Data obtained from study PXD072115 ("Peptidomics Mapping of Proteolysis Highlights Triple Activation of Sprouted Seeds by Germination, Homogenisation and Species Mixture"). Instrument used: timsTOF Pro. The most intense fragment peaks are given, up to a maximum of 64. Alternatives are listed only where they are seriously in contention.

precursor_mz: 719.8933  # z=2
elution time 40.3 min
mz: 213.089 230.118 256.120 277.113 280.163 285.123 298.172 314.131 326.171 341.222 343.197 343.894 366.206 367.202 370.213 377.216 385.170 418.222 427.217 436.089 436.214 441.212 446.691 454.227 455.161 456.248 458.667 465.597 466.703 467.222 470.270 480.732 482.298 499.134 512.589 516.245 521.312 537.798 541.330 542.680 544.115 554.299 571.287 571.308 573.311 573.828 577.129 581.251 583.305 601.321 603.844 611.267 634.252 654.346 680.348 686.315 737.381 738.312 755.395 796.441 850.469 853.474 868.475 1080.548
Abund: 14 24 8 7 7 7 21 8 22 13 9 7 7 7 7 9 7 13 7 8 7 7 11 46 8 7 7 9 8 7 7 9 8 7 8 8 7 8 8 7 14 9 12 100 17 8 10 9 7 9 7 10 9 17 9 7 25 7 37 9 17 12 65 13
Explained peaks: y5 (571.308); b5 (482.298); b7 (654.346); b8 (755.395); b9 (868.475); b11 (1080.548); y4-H2O (456.248); b6-H2O (521.312); b8-H2O (737.381); b9-H2O (850.469); internal IPD (326.171); internal DTIP (427.217); internal PDLQ (454.227)
ID: PGLTIGDTIPDLQV
Probability: 0.90
Close rivals: n/a
Mass error: +0.4 ppm | Share of listed intensity explained: 44% | Bonds covered: 5 of 13 | Measured neutral mass: 1437.772 Da | Residues the ladder does not order: P1-I5, G6-D7, P10-D11, L12-V14